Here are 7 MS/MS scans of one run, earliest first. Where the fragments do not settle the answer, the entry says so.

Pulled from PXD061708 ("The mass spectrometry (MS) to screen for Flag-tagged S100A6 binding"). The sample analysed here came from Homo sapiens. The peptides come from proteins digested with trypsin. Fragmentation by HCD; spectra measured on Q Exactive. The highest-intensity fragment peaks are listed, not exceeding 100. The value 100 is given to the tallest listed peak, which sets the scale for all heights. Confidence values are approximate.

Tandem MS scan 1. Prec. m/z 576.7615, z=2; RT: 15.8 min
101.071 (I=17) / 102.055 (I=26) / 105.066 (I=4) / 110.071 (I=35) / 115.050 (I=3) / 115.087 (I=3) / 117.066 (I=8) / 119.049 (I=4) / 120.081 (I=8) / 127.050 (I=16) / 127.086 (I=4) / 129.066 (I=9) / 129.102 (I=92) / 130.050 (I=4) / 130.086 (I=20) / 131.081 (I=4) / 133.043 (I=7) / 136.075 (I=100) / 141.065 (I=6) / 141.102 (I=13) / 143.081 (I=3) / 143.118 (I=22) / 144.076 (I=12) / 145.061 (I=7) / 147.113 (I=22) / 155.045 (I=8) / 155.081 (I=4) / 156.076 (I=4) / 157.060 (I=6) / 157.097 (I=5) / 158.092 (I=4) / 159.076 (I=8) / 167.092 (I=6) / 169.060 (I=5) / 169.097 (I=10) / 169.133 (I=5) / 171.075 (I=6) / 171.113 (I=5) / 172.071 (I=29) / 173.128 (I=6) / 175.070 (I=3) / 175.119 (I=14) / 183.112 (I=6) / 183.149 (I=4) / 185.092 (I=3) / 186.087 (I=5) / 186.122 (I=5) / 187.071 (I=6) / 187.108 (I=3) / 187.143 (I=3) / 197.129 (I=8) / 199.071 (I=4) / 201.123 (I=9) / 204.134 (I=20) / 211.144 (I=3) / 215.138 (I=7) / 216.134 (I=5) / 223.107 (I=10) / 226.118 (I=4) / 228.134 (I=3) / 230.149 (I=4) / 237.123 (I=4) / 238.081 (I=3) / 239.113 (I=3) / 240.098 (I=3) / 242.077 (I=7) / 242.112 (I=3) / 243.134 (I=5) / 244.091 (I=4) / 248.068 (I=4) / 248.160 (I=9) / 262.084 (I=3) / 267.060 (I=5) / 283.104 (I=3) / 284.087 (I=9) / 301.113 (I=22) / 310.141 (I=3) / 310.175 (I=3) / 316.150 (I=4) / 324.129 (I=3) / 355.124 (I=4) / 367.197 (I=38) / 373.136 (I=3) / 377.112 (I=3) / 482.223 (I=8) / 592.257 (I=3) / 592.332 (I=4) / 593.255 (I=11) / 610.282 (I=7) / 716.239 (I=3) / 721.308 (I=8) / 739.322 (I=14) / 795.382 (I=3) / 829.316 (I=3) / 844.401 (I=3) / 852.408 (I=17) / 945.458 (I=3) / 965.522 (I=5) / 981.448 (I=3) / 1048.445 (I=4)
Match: NGELEQD[Carbamidomethyl]YK (0.50); else NGELEQDYK[Carbamidomethyl] (0.10)
Annotation for the leading candidate: 136.075 is imm. Y; 129.102 is y1-H2O; 172.071 is b2; 102.055 is imm. E; 301.113 is b3; 147.113 is y1; 130.086 is y1-NH3; 101.071 is imm. Q; 852.408 is y6; 739.322 is y5; 144.076 is a2; 593.255 is y4-NH3; 284.087 is b3-NH3; 155.045 is b2-NH3; 482.223 is y3; 721.308 is y5-H2O; 610.282 is y4; 283.104 is b3-H2O; 981.448 is y7; 310.175 is y2

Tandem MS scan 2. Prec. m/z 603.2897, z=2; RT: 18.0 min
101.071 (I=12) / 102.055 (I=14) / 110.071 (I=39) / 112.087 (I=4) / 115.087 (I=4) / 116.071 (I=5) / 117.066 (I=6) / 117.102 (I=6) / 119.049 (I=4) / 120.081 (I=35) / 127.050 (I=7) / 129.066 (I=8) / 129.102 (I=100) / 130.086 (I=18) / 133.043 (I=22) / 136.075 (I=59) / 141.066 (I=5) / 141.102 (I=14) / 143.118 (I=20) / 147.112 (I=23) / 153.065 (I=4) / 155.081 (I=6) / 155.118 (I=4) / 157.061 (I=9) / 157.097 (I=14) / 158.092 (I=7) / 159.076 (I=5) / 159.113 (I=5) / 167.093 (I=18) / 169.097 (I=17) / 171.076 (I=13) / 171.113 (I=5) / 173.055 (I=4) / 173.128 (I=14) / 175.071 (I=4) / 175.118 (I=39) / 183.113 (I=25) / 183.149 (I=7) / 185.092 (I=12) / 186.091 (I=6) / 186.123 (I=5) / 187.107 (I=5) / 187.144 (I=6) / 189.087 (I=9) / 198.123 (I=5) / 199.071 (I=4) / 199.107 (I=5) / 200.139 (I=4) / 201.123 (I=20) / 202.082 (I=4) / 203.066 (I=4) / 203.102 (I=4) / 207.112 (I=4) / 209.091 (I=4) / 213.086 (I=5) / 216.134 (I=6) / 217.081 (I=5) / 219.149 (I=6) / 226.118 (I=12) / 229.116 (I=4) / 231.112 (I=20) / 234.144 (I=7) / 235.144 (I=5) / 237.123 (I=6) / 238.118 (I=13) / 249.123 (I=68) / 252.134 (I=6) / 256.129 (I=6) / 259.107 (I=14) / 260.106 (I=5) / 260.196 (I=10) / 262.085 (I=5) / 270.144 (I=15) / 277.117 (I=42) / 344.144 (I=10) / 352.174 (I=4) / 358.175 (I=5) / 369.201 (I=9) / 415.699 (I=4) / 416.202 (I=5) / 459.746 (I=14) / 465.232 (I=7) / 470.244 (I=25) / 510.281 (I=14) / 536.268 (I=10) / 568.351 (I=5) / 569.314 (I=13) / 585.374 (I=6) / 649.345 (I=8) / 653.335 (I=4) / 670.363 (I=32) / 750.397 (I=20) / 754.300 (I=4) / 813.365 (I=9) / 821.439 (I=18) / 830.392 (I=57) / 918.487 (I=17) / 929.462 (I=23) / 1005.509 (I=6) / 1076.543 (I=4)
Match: EFVC[Carbamidomethyl]TVTH[Carbamidomethyl]R (0.90)
PTMs: carbamidomethylation on C4 and carbamidomethylation on H8
Precursor error: -0.9 ppm
Annotation: 249.123 is a2; 830.392 is y6; 277.117 is b2; 110.071 is imm. H; 175.118 is y1; 120.081 is imm. F; 670.363 is y5; 470.244 is y3; 929.462 is y7; 133.043 is imm. C(cam); 102.055 is a1; 259.107 is b2-H2O; 569.314 is y4; 813.365 is y6-NH3; 369.201 is y2; 158.092 is y1-NH3; 465.232 is y7(2+); 358.175 is b3-H2O; 415.699 is y6(2+); 1076.543 is y8; 352.174 is y2-NH3; 112.087 is imm. R-NH3; 653.335 is y5-NH3

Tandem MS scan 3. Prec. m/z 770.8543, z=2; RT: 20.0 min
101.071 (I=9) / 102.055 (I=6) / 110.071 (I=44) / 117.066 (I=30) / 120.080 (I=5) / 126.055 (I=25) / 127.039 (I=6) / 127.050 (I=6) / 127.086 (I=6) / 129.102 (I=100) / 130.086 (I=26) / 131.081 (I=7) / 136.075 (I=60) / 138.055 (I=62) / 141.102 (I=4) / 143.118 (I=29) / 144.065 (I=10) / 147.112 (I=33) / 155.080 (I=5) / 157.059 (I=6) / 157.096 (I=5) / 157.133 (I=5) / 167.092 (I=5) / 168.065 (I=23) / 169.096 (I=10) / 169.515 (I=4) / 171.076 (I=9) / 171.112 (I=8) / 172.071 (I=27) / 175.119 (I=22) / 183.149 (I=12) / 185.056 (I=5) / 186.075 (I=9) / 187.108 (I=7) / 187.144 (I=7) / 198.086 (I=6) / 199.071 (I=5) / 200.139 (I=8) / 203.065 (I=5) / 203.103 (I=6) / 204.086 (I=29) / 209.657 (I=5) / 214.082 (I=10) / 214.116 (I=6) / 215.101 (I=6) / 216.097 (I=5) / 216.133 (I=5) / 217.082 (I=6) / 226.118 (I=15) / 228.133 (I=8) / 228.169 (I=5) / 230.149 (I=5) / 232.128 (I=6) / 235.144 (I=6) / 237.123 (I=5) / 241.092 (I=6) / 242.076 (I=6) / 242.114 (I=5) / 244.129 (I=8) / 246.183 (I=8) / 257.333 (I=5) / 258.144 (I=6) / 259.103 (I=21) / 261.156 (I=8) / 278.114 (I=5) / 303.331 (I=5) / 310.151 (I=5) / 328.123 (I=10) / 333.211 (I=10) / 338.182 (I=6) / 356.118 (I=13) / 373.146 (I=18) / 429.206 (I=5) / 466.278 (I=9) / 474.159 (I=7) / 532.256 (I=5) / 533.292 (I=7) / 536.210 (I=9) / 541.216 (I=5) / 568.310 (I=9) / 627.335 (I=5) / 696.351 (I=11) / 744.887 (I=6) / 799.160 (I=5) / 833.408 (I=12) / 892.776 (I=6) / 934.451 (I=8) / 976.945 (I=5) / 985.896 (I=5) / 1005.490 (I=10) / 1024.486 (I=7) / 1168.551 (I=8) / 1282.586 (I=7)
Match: [Carbamidomethyl]-SNNYATHYAESVK (0.70)
Annotation: 129.102 is y1-H2O; 136.075 is imm. Y; 110.071 is imm. H; 147.112 is y1; 117.066 is a1; 130.086 is y1-NH3; 259.103 is b2; 373.146 is b3; 356.118 is b3-NH3; 833.408 is y7; 696.351 is y6; 1005.490 is y9; 333.211 is y3; 536.210 is b4; 246.183 is y2; 934.451 is y8; 1168.551 is y10; 533.292 is y5; 1282.586 is y11; 102.055 is imm. E; 241.092 is b2-H2O; 242.076 is b2-NH3; 228.169 is y2-H2O; 310.151 is int ATH

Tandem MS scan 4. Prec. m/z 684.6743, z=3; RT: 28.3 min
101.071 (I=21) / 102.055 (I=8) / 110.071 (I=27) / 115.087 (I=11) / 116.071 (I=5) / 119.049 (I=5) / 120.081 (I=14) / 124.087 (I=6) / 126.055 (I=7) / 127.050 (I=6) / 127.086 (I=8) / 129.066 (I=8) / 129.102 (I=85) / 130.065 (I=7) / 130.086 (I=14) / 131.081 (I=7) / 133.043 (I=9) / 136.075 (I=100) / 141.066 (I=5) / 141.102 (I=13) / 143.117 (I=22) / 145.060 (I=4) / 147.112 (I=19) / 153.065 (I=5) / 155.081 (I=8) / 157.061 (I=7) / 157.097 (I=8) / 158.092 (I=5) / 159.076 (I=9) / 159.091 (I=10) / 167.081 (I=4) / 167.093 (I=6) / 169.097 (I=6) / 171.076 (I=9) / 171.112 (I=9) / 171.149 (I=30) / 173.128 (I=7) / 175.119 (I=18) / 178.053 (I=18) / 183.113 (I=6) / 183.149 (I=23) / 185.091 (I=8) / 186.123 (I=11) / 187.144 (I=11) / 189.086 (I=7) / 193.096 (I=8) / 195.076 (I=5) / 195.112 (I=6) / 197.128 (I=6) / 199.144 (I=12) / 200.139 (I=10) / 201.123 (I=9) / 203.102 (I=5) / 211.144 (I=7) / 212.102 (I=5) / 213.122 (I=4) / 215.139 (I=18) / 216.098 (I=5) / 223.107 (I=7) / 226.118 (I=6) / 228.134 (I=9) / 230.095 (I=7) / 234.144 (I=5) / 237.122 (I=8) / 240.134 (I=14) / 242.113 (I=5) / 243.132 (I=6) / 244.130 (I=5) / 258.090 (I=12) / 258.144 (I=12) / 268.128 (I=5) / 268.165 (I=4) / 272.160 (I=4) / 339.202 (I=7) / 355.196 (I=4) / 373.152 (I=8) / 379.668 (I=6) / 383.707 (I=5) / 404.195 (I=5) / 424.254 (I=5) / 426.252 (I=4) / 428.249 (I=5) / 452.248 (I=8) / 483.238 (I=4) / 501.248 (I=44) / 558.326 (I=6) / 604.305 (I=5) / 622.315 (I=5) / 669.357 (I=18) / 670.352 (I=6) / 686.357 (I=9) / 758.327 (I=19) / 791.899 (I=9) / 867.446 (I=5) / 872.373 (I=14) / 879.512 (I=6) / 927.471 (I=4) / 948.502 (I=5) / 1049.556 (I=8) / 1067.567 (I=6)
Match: [Carbamidomethyl]-KLEPSGPISTINPC[Carbamidomethyl]PPC[Carbamidomethyl]K (0.25); else K[Carbamidomethyl]LEPSGPISTINPC[Carbamidomethyl]PPC[Carbamidomethyl]K (0.05); else KLE[Carbamidomethyl]PSGPISTINPC[Carbamidomethyl]PPC[Carbamidomethyl]K (0.05)
Annotation for the leading candidate: 129.102 is y1-H2O; 501.248 is y4; 758.327 is y6; 147.112 is y1; 669.357 is b6; 872.373 is y7; 130.086 is y1-NH3; 141.102 is b2-H2O(2+); 186.123 is b1; 133.043 is imm. C(cam); 1049.556 is b10-H2O; 102.055 is imm. E; 379.668 is y6(2+); 1067.567 is b10; 404.195 is y3; 383.707 is b7(2+); 428.249 is b3; 483.238 is y4-H2O

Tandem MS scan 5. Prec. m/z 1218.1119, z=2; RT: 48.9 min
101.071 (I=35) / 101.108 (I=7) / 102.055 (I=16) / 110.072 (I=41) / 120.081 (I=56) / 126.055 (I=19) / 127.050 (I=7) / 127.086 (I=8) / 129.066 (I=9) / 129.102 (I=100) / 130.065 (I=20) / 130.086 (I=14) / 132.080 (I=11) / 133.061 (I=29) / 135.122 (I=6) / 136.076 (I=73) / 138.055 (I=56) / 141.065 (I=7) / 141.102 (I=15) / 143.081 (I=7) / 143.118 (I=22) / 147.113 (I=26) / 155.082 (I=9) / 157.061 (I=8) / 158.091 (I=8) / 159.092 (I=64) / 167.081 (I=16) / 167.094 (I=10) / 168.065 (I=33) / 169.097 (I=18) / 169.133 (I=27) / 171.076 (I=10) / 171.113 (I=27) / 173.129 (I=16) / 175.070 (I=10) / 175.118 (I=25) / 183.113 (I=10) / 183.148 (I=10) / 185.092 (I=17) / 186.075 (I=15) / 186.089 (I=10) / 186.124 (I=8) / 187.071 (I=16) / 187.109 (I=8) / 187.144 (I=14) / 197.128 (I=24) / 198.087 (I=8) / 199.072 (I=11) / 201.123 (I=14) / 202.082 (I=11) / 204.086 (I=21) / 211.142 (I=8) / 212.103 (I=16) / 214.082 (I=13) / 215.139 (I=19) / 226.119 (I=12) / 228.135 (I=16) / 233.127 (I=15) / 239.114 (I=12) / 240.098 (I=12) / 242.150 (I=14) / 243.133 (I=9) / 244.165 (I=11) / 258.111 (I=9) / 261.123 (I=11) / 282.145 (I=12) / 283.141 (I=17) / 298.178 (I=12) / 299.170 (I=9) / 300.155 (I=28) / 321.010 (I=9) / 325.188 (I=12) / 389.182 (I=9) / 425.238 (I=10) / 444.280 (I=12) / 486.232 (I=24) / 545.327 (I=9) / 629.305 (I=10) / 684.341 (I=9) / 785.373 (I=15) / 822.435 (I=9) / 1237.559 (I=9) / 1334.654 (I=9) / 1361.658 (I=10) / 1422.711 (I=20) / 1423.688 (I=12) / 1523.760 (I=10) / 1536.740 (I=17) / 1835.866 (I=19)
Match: GLEWIGEINPDSSTINYTPSLK selected as M+1 (0.90)
PTMs: none
Annotation: 129.102 is y1-H2O; 136.076 is imm. Y; 159.092 is imm. W; 300.155 is b3; 171.113 is b2; 147.113 is y1; 486.232 is b4; 143.118 is a2; 1422.711 is y13; 1835.866 is y17; 1536.740 is y14; 102.055 is imm. E; 785.373 is b7; 130.086 is y1-NH3; 444.280 is y4; 325.188 is int INP; 282.145 is b3-H2O; 822.435 is y7; 545.327 is y5; 101.108 is imm. K

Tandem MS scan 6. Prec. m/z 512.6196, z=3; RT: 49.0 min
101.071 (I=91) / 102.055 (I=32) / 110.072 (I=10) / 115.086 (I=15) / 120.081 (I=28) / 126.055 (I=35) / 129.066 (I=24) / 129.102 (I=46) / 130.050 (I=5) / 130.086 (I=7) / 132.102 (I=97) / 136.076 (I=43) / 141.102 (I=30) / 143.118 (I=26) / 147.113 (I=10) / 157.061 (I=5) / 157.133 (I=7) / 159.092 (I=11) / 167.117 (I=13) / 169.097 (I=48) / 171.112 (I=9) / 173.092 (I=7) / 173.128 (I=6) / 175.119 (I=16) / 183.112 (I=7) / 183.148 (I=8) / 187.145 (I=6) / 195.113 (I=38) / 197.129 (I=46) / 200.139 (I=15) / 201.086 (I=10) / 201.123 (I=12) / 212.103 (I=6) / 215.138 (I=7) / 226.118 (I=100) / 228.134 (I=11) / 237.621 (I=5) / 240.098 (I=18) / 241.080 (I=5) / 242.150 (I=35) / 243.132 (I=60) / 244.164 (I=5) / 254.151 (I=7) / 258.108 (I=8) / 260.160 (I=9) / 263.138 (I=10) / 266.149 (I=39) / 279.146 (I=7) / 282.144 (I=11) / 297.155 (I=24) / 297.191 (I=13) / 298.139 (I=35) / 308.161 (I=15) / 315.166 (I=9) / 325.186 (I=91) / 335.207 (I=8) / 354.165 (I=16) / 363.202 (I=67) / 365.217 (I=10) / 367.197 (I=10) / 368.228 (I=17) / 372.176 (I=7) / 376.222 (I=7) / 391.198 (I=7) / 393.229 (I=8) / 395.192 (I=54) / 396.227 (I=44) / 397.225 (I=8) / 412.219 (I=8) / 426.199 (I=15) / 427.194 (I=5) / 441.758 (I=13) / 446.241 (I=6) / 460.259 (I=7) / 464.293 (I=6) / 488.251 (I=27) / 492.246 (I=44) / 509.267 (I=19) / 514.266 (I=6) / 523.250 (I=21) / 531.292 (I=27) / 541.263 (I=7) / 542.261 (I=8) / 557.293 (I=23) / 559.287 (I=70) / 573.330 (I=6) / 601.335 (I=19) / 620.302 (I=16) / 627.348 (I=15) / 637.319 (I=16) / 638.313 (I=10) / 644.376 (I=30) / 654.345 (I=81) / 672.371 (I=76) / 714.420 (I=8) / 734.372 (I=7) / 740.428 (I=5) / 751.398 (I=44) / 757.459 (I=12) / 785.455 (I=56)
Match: APQVYILPPPAEQL (0.99)
PTMs: none
Precursor error: -1.7 ppm
Termini: one end was not made by the enzyme
Annotation: 132.102 is y1; 101.071 is imm. Q; 325.186 is int PQV; 654.345 is y6; 672.371 is b6; 559.287 is b5; 363.202 is int PPPA; 243.132 is y2-NH3; 785.455 is b7; 395.192 is int PPAE; 169.097 is b2; 492.246 is int PPPAE; 751.398 is y7; 396.227 is b4; 136.076 is imm. Y; 266.149 is int PPA; 242.150 is y2-H2O; 298.139 is int PAE; 102.055 is imm. E; 141.102 is a2; 644.376 is a6; 488.251 is int PQVY; 531.292 is a5; 297.155 is b3; 557.293 is y5; 523.250 is int PPAEQ; 601.335 is int PQVYI; 368.228 is a4; 637.319 is y6-NH3; 620.302 is int PPPAEQ; 426.199 is int PAEQ; 757.459 is a7; 260.160 is y2; 542.261 is b5-NH3; 714.420 is int PQVYIL; 734.372 is y7-NH3; 372.176 is y3-NH3; 279.146 is b3-H2O; 376.222 is int VYI; 391.198 is int QVY

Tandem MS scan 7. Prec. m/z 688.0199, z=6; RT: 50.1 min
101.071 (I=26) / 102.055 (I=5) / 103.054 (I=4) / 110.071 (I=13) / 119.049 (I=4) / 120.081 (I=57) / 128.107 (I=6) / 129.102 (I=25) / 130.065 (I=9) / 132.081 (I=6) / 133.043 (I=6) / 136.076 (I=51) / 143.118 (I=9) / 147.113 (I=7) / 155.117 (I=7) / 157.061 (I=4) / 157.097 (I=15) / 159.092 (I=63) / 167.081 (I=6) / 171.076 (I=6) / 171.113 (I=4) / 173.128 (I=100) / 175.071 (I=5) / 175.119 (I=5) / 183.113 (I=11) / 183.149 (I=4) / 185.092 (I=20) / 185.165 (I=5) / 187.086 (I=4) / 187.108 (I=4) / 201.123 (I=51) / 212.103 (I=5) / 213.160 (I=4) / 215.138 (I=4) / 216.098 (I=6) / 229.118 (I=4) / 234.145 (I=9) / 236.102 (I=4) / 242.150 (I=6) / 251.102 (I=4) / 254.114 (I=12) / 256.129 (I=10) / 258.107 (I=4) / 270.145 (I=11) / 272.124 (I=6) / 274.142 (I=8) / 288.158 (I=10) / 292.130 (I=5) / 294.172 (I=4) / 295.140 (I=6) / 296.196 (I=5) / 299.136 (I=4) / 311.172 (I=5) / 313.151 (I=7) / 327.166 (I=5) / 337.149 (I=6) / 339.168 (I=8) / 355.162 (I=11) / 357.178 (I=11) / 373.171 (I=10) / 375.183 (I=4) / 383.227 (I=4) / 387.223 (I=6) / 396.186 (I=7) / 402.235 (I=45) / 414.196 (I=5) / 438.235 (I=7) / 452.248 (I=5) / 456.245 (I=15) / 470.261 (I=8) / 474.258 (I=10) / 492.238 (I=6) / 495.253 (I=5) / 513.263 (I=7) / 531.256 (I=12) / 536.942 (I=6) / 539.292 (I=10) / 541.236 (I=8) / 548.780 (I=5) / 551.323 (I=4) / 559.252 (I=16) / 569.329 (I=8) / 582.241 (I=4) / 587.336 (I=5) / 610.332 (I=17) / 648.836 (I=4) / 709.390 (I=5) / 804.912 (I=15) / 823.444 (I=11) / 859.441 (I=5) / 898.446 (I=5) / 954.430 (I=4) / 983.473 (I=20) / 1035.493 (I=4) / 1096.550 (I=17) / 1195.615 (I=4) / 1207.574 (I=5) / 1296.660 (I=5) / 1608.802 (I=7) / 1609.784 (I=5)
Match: TVSSVLQSGFYSLSSLVTVPSSTWPSQTVIC[Carbamidomethyl]NVAHPASK selected as M+1 (0.98)
PTMs: carbamidomethylation on C31
Annotation: 173.128 is a2; 159.092 is imm. W; 120.081 is imm. F; 136.076 is imm. Y; 201.123 is b2; 402.235 is y4; 101.071 is imm. Q; 129.102 is y1-H2O; 983.473 is y9; 185.092 is int PS; 610.332 is y6; 1096.550 is y10; 559.252 is int PSSTW; 157.097 is int PS-CO; 456.245 is b5-H2O; 804.912 is y15(2+); 110.071 is imm. H; 254.114 is int PSS-H2O; 183.113 is b2-H2O; 270.145 is b3-H2O; 357.178 is b4-H2O; 823.444 is y8; 373.171 is int PSST; 256.129 is int PAS; 474.258 is b5; 288.158 is b3; 539.292 is y5; 234.145 is y2; 143.118 is int VA-CO; 569.329 is b6-H2O; 1608.802 is y15; 513.263 is int PSQTV; 313.151 is int PSQ; 147.113 is y1; 295.140 is int PSQ-H2O; 272.124 is int PSS; 536.942 is y15(3+); 133.043 is imm. C(cam); 167.081 is int PS-H2O; 492.238 is y9(2+); 242.150 is int LQ; 387.223 is int SSVL; 216.098 is int QS; 1296.660 is y12; 185.165 is int VL-CO; 709.390 is y7; 587.336 is b6; 292.130 is int SGF; 548.780 is y10(2+); 414.196 is int PSQT; 859.441 is b9; 175.071 is int SS; 648.836 is y12(2+); 375.183 is b4; 187.108 is int VS; 171.113 is int VA; 1195.615 is y11; 1035.493 is y19(2+); 213.160 is int VL; 157.061 is int SS-H2O; 251.102 is int YS